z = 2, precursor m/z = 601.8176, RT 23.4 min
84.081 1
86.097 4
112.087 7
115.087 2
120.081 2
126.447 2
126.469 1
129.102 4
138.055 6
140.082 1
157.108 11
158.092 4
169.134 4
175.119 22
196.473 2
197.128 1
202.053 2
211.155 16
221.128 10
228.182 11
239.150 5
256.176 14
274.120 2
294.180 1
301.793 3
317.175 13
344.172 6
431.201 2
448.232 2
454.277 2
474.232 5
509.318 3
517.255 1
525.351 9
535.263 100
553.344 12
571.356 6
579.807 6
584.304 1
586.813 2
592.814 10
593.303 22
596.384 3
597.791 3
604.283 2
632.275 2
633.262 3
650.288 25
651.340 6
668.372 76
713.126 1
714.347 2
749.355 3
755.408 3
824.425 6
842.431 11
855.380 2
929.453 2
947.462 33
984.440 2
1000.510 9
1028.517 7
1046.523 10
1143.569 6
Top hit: RVPTVN[+0.9840]SSWR - 99%
Error: +0.2 ppm
Peaks accounted for:
112.09  immonium R-NH3
157.11  y1-H2O
158.09  y1-NH3
169.13  internal VP-CO
175.12  y1
197.13  internal VP
228.18  a2
239.15  b2-NH3
256.18  b2
274.12  internal SW
344.17  y2-NH3
431.20  y3-NH3
448.23  y3
454.28  b4
474.23  y8++
517.26  y4-H2O
525.35  a5
535.26  y4
553.34  b5
592.81  parent-H2O++
593.30  parent-NH3++
632.28  y5-H2O
633.26  y5-NH3
650.29  y5
651.34  b6-NH3
668.37  b6
749.36  y6
755.41  b7
824.43  b8-H2O
842.43  b8
929.45  y8-H2O
947.46  y8
1028.52  b9
1046.52  y9

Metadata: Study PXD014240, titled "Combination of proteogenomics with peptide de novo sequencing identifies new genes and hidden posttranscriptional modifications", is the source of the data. The sample under study is from Sordaria macrospora. Experimental condition: strain: R19027 (wild type); genotype: wild type; genome: PRJNA391581; material: mycelium; time: 7 days; medium: BMM liquid medium; method: trypsin digestion, pH 8. Digestion protease: trypsin.